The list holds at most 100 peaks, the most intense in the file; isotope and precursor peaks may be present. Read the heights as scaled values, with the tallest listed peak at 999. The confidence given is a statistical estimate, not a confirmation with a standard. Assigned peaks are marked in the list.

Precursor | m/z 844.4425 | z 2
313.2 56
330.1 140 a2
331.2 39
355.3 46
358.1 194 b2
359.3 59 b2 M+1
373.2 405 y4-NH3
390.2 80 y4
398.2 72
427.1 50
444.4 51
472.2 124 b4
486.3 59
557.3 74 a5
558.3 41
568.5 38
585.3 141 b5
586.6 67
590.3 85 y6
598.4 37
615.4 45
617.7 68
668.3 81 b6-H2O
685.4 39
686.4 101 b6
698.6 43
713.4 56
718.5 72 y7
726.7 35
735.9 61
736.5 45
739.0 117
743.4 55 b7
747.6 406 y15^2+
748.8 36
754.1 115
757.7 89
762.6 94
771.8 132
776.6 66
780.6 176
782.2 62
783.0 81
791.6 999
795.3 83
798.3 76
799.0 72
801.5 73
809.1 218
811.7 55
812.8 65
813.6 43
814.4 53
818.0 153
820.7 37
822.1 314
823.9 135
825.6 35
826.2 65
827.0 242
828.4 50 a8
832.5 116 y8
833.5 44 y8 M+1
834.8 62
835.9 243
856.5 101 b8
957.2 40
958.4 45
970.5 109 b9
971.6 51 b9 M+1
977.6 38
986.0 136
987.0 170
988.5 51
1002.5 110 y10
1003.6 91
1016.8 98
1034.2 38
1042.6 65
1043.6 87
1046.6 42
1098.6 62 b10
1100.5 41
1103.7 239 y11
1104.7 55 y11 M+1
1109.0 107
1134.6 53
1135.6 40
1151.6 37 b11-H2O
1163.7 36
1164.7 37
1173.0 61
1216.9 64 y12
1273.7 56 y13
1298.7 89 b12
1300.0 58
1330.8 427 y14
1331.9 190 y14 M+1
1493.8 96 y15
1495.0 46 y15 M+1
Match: [Carbamidomethyl]-HYGGLTGLNKAETAAK
Reliability: low
Other possibilities: H[Carbamidomethyl]YGGLTGLNKAETAAK [very low]
Neutral mass: 1686.870 Da

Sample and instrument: The sample derives from Mus musculus. Proteomic study of mouse soleus muscle under altered gravity (spaceflight, hypergravity and hindlimb unloading) to find gravity-responsive proteins linked to muscle and bone loss. Muscles from male C57BL/6J mice were analysed against matched controls, and soluble and insoluble protein fractions appear to have been measured separately. Sample details: strain: C57BL/6J; material: soleus muscle; treatment: hypergravity. The protease here was trypsin. Recorded on LTQ Orbitrap Elite. MS2 resolution: low (0.5 m/z tolerance).